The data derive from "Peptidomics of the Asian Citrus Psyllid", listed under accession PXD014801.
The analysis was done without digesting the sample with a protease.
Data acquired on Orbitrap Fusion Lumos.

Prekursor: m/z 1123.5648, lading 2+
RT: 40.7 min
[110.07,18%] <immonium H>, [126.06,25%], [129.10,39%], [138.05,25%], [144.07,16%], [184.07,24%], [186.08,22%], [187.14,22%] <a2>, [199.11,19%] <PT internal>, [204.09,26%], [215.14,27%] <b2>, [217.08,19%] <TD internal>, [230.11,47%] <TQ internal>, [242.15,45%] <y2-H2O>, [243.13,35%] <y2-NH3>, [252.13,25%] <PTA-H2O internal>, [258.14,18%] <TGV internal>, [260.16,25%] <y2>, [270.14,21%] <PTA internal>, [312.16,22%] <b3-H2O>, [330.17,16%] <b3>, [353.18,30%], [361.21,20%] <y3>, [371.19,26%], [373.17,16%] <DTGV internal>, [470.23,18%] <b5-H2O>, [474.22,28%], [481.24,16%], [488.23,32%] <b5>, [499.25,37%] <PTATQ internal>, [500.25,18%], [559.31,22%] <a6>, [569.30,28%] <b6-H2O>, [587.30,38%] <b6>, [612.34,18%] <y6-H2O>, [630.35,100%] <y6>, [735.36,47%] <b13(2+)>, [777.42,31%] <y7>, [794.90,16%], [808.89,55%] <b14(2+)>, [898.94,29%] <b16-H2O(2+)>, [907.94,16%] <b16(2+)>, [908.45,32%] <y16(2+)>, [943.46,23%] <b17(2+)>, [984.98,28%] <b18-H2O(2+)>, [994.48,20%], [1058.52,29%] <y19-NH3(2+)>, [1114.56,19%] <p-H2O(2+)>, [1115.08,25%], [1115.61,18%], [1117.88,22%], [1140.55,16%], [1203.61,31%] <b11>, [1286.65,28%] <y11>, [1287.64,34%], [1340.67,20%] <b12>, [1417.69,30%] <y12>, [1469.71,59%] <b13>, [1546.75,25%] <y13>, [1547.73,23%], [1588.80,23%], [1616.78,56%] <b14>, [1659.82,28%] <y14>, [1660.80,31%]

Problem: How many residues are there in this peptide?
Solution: Its length is 20 residues.

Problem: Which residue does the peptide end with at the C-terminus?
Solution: Leucine or isoleucine, written L/I.

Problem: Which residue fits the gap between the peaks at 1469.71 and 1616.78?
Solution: The observed gap, 147.07, agrees with the residue mass of phenylalanine (F), 147.07.

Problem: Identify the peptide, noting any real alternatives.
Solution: LTDTGVLEMSRHEFPTATQL
Confidence in the match: very strong
Not ruled out: -

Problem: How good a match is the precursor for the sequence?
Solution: +4.5 ppm, based on a calculated m/z of 1123.5597.